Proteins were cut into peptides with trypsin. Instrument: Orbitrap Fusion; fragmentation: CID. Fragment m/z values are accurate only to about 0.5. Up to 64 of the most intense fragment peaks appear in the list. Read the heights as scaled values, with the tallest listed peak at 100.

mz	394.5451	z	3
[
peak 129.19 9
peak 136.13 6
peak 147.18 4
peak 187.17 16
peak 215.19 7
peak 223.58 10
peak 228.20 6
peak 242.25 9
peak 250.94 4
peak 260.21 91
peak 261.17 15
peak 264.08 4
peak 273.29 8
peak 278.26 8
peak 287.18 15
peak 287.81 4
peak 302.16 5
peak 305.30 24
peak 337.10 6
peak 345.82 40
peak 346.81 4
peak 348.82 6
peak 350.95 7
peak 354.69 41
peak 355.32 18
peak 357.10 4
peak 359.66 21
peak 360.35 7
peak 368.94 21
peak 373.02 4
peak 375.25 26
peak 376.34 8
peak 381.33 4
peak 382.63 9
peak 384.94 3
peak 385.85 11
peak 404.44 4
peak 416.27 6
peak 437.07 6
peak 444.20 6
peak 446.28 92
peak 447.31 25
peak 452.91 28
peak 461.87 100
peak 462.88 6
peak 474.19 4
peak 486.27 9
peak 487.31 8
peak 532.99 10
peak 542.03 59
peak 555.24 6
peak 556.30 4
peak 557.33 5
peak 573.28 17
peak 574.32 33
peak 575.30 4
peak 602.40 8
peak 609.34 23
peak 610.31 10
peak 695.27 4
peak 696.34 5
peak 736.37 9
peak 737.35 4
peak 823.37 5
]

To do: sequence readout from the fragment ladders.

The precursor at m/z 394.5451, charge 3+, has a neutral mass of 1180.613 Da.

Series: y; read from: C-terminus; start: water plus a proton (19.018):
y1 147.18: +128.16 = K/Q
y2 260.21: +113.03 = L/I
y3 375.25: +115.04 = D
y4 446.28: +71.03 = A
y5 609.34: +163.06 = Y
y6 696.34: +87.00 = S
Taking the last y ion from MH+ leaves 485.28 = an open gap

From the N-terminus, the b series, with one proton (1.007) as its origin:
b2 228.20: +227.19 = a gap (could be A + R, or K/Q + V, or L/I + N, in either order)
b4 486.27: +258.07 = possibly E + E
b5 573.28: +87.01 = S
b6 736.37: +163.09 = Y

Partial sequence: {227.19}{258.07}SYADL(K/Q). L = Leu or Ile.

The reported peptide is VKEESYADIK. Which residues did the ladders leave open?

- VK: calculated 227.163, observed 227.19
- EE: calculated 258.085, observed 258.07
Whole peptide: calculated 1180.598 Da, measured 1180.613.

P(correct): 99%
Interpreted peaks:
| m/z | ion |
|---|---|
| 129.19 | y1-H2O |
| 136.13 | imm Y |
| 147.18 | y1 |
| 223.58 | y4(2+) |
| 228.20 | b2 |
| 242.25 | y2-H2O |
| 260.21 | y2 |
| 278.26 | b5-H2O(2+) |
| 287.18 | b5(2+) |
| 305.30 | y5(2+) |
| 348.82 | y6(2+) |
| 359.66 | b6-H2O(2+) |
| 368.94 | b6(2+) |
| 375.25 | y3 |
| 376.34 | y3 M+1 |
| 446.28 | y4 |
| 447.31 | y4 M+1 |
| 452.91 | b8-H2O(2+) |
| 461.87 | b8(2+) |
| 486.27 | b4 |
| 532.99 | y9-H2O(2+) |
| 542.03 | y9(2+) |
| 573.28 | b5 |
| 609.34 | y5 |
| 610.31 | y5 M+1 |
| 696.34 | y6 |
| 736.37 | b6 |
| 737.35 | b6 M+1 |